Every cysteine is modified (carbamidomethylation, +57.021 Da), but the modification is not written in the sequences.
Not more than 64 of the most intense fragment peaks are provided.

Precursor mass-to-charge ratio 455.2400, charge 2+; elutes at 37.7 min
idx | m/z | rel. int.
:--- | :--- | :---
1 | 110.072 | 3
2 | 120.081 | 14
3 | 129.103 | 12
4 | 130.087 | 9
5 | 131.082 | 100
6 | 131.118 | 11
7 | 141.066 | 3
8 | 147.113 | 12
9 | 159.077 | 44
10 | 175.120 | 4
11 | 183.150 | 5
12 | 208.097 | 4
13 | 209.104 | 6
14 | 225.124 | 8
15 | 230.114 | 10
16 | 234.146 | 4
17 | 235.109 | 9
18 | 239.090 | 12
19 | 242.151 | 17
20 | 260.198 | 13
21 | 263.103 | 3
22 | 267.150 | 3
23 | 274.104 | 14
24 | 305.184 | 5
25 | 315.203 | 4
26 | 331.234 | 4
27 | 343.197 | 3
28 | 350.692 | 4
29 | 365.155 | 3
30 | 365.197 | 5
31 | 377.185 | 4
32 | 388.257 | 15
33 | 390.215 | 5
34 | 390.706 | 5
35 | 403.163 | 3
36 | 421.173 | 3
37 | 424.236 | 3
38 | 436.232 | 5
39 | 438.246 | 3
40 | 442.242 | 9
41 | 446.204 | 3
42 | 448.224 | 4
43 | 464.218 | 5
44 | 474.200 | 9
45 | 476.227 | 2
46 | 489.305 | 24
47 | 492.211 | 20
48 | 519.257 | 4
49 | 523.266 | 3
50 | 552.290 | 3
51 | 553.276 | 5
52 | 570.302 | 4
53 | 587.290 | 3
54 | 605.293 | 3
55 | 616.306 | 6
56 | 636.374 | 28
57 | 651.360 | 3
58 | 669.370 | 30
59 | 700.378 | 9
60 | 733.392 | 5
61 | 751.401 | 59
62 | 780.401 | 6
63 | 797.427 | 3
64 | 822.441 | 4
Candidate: SADFTGAIK (firm, 99%)
Modifications: none
Molecular formula: C40H64N10O14
Explained intensity: 64%
Cleavages seen: 8 of 8
Protein match: WD repeat-containing protein 44 (WDR44, Q5JSH3)
Protein's organism: Homo sapiens
Residues whose order the peaks leave open: none
Fragment annotation: immonium F 120.08 | y1-18 129.10 | y1-17 130.09 | a2 131.08 | b2-18 141.07 | y1 147.11 | b2 159.08 | internal TGA 230.11 | internal DF-28 235.11 | internal GAI 242.15 | y2 260.20 | internal DF 263.10 | b3 274.10 | y3 331.23 | internal TGAI 343.20 | internal FTGA 377.19 | y4 388.26 | b4-18 403.16 | b4 421.17 | y5 489.31 | y6 636.37 | y7-18 733.39 | y7 751.40 | y8 822.44

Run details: Sampled organism(s): Homo sapiens. How were the ions fragmented? By HCD.